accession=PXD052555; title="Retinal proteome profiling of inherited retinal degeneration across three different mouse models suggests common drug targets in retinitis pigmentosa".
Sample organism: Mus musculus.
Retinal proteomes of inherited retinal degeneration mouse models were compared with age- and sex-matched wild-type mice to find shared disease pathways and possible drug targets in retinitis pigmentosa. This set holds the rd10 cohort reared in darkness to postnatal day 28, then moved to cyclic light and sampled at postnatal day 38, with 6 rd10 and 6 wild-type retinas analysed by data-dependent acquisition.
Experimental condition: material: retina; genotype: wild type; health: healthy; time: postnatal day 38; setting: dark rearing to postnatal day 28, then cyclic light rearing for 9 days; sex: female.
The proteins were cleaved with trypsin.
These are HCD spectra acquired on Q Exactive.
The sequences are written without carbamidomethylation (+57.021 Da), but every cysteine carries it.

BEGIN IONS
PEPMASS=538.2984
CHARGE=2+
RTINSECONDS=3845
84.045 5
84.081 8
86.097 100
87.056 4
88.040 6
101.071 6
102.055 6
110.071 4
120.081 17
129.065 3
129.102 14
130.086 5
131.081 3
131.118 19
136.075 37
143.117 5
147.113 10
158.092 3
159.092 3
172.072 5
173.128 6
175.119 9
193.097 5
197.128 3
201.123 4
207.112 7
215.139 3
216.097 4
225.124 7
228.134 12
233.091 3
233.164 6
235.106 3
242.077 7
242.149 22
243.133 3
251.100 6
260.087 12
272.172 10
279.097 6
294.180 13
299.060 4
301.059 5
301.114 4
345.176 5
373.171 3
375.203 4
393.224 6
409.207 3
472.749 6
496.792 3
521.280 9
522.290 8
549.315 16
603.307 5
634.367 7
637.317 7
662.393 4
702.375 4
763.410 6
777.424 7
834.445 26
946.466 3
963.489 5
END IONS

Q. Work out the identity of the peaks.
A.
y1 175.12
y4 521.28
y5 634.37
y6 763.41
y7 834.45
b2 242.15
b6 702.38
y1-17 158.09
y8-18^2+ 472.75
b2-17 225.12
E-18 immonium 84.05
L/I immonium 86.10
Q immonium 101.07
E immonium 102.06
F immonium 120.08

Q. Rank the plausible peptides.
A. {"LQAEIFQAR": "99%"}
Apparently also in the isolation window: NGEDLGVAFR, charge 2, m/z 539.27; its peaks: b2 172.07, b3 301.11, y3 393.22, y5 549.32, y6 662.39, y7 777.42, y9 963.49